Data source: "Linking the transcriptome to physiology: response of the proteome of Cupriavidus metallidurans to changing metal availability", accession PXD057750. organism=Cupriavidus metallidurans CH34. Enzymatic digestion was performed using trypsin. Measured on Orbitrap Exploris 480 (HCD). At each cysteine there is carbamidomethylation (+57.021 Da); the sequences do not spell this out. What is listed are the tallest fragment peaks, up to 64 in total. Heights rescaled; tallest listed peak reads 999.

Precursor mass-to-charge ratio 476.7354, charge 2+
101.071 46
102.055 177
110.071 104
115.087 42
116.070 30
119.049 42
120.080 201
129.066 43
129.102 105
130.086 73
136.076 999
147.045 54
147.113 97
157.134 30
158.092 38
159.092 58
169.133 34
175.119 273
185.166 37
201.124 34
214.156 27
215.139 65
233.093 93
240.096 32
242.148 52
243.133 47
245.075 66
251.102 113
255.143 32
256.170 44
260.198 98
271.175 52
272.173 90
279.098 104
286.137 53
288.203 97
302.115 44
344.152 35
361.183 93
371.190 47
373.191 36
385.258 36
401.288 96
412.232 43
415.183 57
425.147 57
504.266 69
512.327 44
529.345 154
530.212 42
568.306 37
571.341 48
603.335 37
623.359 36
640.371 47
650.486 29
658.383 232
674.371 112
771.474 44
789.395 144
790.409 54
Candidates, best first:
#1 YDAVDEIK (high)
Modifications: none; Molecular formula: C42H65N9O16; Theoretical neutral mass: 951.4549 Da; Precursor error: +1.4 ppm; Explained intensity: 43%; Backbone bonds with an ion: 6 of 7; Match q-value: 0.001; Source protein: Translation initiation factor IF-2 (infB, Q1LLR6); Position in protein: 862-869; Taxon: Cupriavidus metallidurans; Measured neutral mass: 951.456 Da; Peptide ends: one end was not made by the enzyme; Order taken from the database: D5-E6
Peaks accounted for: 147.11 = y1, 260.20 = y2, 504.27 = y4, 603.34 = y5, 674.37 = y6, 789.40 = y7, 279.10 = b2, 129.10 = y1-H2O, 130.09 = y1-NH3, 251.10 = a2, 286.14 = int DAV, 415.18 = int AVDE, 102.06 = Imm-E, 136.08 = Imm-Y